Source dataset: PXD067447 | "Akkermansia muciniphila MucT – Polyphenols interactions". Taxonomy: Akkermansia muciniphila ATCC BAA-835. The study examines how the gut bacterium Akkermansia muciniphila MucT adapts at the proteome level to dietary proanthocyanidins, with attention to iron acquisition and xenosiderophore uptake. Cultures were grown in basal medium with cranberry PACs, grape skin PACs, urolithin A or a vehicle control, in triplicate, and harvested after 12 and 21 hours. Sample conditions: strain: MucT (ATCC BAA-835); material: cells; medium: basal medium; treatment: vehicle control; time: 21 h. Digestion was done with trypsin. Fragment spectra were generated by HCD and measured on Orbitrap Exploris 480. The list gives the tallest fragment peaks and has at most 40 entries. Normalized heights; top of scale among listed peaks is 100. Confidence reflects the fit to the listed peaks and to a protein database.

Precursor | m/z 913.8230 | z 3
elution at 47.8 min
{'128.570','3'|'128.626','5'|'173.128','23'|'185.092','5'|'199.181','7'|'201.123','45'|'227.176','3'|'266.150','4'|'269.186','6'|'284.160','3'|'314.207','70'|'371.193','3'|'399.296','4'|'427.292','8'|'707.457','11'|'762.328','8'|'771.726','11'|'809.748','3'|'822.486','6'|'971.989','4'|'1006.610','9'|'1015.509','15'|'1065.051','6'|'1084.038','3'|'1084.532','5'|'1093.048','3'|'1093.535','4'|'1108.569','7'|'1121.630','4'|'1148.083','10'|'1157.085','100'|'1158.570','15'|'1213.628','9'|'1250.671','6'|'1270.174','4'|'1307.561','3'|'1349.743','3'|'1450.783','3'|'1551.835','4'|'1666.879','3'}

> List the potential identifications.
SIIIPSVSFEDTTVEDAIDYLRKK, probability 0.99

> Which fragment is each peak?
707.457 y5+, 822.486 y6+, 1006.610 y8+, 1121.630 y9+, 1250.671 y10+, 1349.743 y11+, 1450.783 y12+, 1551.835 y13+, 1666.879 y14+, 971.989 y16++, 1015.509 y17++, 1065.051 y18++, 1108.569 y19++, 1157.085 y20++, 1213.628 y21++, 1270.174 y22++, 201.123 b2+, 314.207 b3+, 427.292 b4+, 1148.083 y20-H2O++, 173.128 a2+, 399.296 a4+, 185.092 PS internal, 199.181 II-CO internal, 227.176 II internal, 266.150 PSV-H2O internal, 284.160 PSV internal, 371.193 PSVS internal

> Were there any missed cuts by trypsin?
2: after R22 and K23.